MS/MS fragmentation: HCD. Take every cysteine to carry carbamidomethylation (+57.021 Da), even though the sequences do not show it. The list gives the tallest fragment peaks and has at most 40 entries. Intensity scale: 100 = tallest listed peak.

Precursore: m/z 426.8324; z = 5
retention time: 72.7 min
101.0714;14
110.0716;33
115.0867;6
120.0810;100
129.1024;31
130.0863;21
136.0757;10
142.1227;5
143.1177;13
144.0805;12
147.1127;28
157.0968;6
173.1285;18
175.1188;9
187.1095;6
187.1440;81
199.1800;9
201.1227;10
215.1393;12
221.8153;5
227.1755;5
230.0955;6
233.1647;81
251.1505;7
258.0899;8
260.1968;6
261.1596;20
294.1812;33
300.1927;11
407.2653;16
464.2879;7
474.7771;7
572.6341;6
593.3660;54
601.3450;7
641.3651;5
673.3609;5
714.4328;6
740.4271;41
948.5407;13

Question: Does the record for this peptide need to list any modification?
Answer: Yes, it bears oxidation on M9.

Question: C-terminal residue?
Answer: The residue is lysine (K).

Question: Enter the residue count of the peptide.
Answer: 18 amino acid residues.

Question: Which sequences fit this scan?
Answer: TLLSPCLHM[+15.9949]LPHLHFGLK (confident, 99%)

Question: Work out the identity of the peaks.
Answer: imm(F) 120.0810, a2+ 187.1440, imm(H) 110.0716, y1-H2O+ 129.1024, y1+ 147.1127, y1-NH3+ 130.0863, y8+ 948.5407, b2+ 215.1393, y3-NH3+ 300.1927, y5+++ 201.1227, int LL-CO 199.1800, int PC 258.0899, int LH 251.1505, y8++ 474.7771, y4+ 464.2879, y5+ 601.3450, y14+++ 572.6341, y2+ 260.1968, y6+ 714.4328, int PC-CO 230.0955, y11-CH4SO++ 641.3651, y11++ 673.3609, int LL 227.1755

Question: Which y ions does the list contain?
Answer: y1, y2, y4, y5, y6, y8, y11 and y14.

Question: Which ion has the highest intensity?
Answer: m/z 120.0810 = imm(F); the immonium ion of phenylalanine.

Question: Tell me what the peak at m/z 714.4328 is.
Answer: m/z 714.4328 = y6+; the last 6 residues (LHFGLK), charge 1+.

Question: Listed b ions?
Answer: b2.